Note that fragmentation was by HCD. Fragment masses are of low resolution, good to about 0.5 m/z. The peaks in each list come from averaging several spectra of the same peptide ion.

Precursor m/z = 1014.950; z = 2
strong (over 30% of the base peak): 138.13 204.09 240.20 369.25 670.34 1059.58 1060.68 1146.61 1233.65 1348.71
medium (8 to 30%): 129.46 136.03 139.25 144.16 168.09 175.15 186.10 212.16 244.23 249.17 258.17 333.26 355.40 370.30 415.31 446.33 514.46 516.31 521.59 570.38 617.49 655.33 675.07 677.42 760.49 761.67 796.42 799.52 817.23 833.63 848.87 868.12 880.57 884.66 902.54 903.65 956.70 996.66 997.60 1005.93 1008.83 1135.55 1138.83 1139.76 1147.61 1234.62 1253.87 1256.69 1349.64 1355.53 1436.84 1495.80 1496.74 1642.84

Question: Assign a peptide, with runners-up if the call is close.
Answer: EQEFFDSSPEYSHLASR, 99%

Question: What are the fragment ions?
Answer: imm(Y) (136.03), y_1 (175.15), b_2-H2O (240.20), y_2-H2O (244.23), b_2 (258.17), y_3 (333.26), b_3-H2O (369.25), b_3-H2O M+1 (370.30), y_4 (446.33), b_4-H2O (516.31), y_11^2+ (617.49), y_6 (670.34), y_12^2+ (675.07), b_6 (796.42), y_7 (833.63), b_15^2+ (884.66), parent-H2O^2+ (1005.93), y_9 (1059.58), y_9 M+1 (1060.68), y_10 (1146.61), y_10 M+1 (1147.61), y_11 (1233.65), y_11 M+1 (1234.62), y_12 (1348.71), y_12 M+1 (1349.64), y_13 (1495.80), y_13 M+1 (1496.74), y_14 (1642.84)